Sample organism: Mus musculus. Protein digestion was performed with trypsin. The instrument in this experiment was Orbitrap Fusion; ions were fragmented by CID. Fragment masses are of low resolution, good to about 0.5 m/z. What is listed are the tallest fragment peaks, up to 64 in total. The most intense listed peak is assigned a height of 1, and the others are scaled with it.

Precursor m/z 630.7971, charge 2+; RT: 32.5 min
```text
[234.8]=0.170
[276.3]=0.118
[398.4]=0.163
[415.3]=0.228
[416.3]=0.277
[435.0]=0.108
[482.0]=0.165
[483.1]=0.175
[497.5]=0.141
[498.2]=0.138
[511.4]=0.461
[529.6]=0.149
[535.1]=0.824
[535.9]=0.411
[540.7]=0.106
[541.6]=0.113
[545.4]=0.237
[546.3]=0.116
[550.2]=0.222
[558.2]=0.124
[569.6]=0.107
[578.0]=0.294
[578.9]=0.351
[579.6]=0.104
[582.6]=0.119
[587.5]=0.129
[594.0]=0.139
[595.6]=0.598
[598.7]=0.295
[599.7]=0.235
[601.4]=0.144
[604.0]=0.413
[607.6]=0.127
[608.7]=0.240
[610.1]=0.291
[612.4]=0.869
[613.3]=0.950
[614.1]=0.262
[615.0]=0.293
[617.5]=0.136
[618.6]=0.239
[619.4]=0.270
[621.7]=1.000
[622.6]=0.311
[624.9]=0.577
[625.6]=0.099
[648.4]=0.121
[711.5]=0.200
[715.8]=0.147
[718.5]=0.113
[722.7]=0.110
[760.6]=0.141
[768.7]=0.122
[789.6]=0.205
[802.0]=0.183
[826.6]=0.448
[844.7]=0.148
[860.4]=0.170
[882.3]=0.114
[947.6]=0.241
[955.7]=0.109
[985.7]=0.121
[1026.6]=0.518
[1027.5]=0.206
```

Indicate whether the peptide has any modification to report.
Yes. To report: oxidation on M2 and a heavy SILAC label on K12.

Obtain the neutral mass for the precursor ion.
1259.580 Da, calculated as (m/z − 1.00728) × 2.

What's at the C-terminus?
That is lysine (K).

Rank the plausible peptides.
1. SM[+15.9949]AEDTVDAAVK[+8.0142] (very strong)

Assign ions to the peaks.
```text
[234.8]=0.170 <unknown>
[276.3]=0.118 <unknown>
[398.4]=0.163 <unknown>
[415.3]=0.228 <unknown>
[416.3]=0.277 <unknown>
[435.0]=0.108 <unknown>
[482.0]=0.165 <unknown>
[483.1]=0.175 <unknown>
[497.5]=0.141 <unknown>
[498.2]=0.138 <unknown>
[511.4]=0.461 <y5>
[529.6]=0.149 <unknown>
[535.1]=0.824 <unknown>
[535.9]=0.411 <unknown>
[540.7]=0.106 <unknown>
[541.6]=0.113 <unknown>
[545.4]=0.237 <unknown>
[546.3]=0.116 <unknown>
[550.2]=0.222 <b5>
[558.2]=0.124 <unknown>
[569.6]=0.107 <unknown>
[578.0]=0.294 <unknown>
[578.9]=0.351 <unknown>
[579.6]=0.104 <unknown>
[582.6]=0.119 <unknown>
[587.5]=0.129 <y11 2+>
[594.0]=0.139 <unknown>
[595.6]=0.598 <unknown>
[598.7]=0.295 <unknown>
[599.7]=0.235 <unknown>
[601.4]=0.144 <unknown>
[604.0]=0.413 <unknown>
[607.6]=0.127 <unknown>
[608.7]=0.240 <unknown>
[610.1]=0.291 <unknown>
[612.4]=0.869 <unknown>
[613.3]=0.950 <unknown>
[614.1]=0.262 <unknown>
[615.0]=0.293 <unknown>
[617.5]=0.136 <unknown>
[618.6]=0.239 <unknown>
[619.4]=0.270 <unknown>
[621.7]=1.000 <parent-H2O 2+>
[622.6]=0.311 <unknown>
[624.9]=0.577 <unknown>
[625.6]=0.099 <unknown>
[648.4]=0.121 <unknown>
[711.5]=0.200 <y7>
[715.8]=0.147 <unknown>
[718.5]=0.113 <unknown>
[722.7]=0.110 <unknown>
[760.6]=0.141 <unknown>
[768.7]=0.122 <unknown>
[789.6]=0.205 <unknown>
[802.0]=0.183 <unknown>
[826.6]=0.448 <y8>
[844.7]=0.148 <unknown>
[860.4]=0.170 <unknown>
[882.3]=0.114 <unknown>
[947.6]=0.241 <unknown>
[955.7]=0.109 <y9>
[985.7]=0.121 <unknown>
[1026.6]=0.518 <y10>
[1027.5]=0.206 <y10 iso1>
```